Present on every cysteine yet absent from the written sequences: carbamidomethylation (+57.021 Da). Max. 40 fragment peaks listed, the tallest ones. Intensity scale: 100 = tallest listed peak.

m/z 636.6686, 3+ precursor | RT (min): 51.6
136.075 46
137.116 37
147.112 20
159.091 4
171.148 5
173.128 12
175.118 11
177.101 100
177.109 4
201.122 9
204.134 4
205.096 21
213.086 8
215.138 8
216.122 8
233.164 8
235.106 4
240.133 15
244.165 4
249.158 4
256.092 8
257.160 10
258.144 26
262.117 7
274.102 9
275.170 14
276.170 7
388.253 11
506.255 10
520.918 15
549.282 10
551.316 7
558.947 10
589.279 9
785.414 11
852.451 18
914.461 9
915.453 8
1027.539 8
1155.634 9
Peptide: GFGTDFKKLESFYIQK (confidence 99%)
Mods: none; Elemental formula: C91H134N20O25; Precursor error: +0.6 ppm; Matched intensity: 63%; Cleavages seen: 10 of 15; Source protein: Beta-hexosaminidase subunit beta (HEXB, P07686)
Fragment annotation: 136.075 [immonium Y]; 147.112 [y1]; 177.101 [a2]; 205.096 [b2]; 235.106 [int(SF)]; 256.092 [int(GTD-H2O)]; 257.160 [y2-H2O]; 258.144 [y2-NH3]; 262.117 [b3]; 274.102 [int(GTD)]; 275.170 [y2]; 276.170 [int(FK)]; 388.253 [y3]; 551.316 [y4]; 785.414 [y6]; 852.451 [y14²⁺]; 914.461 [y7]; 1027.539 [y8]; 1155.634 [y9]

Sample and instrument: The sample material stems from Homo sapiens. Digestion protease: trypsin. Frag. method: HCD.